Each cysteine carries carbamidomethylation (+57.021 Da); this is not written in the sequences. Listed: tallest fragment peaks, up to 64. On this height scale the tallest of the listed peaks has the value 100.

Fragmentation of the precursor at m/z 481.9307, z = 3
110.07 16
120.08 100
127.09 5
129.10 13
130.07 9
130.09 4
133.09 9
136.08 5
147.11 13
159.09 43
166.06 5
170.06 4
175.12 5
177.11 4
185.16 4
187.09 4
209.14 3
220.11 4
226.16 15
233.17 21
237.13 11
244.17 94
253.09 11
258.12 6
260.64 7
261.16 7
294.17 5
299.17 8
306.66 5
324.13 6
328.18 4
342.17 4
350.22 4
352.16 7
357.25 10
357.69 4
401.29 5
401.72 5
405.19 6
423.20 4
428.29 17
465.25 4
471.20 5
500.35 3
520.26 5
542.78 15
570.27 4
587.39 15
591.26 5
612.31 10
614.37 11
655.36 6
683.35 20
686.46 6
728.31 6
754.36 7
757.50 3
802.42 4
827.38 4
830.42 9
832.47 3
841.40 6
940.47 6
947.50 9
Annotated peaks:
- y1 +K, 147.11
- y2 +P, 244.17
- y3 +L, 357.25
- y4 +A, 428.29
- y5 +W, 614.37
- y7 +AF, 832.47
- y8 +D, 947.50
- y9++ +H, 542.78
- b2 +FL, 261.16
- b5 +VHD, 612.31
- b5++, 306.66
- b6 +A, 683.35
- b7 +F, 830.42
- y1-H2O, 129.10
- y1-NH3, 130.09
- y2-H2O, 226.16
- y5-NH3++, 299.17
- y8-H2O++, 465.25
- a2, 233.17
- a6, 655.36
- a7, 802.42
- internal VH-CO, 209.14
- internal VH, 237.13
- internal HD, 253.09
- internal WA, 258.12
- internal HDA, 324.13
- internal LVH, 350.22
- internal VHD, 352.16
- internal AFW, 405.19
- internal VHDA, 423.20
- internal HDAF, 471.20
- imm H, 110.07
- imm F, 120.08
- imm W, 159.09
Call: FLVHDAFWALPK
Probability: 0.99
Formula: C73H102N16O15 | Theoretical neutral mass: 1442.7711 Da | Precursor error: -0.5 ppm | Explained intensity: 76% | Taxon: Mus musculus | Measured neutral mass: 1442.770 Da | Order taken from the database: F1-L2

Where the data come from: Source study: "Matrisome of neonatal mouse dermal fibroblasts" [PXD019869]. Organism of origin: Mus musculus. Protease used: trypsin. Recorded on LTQ Orbitrap Velos.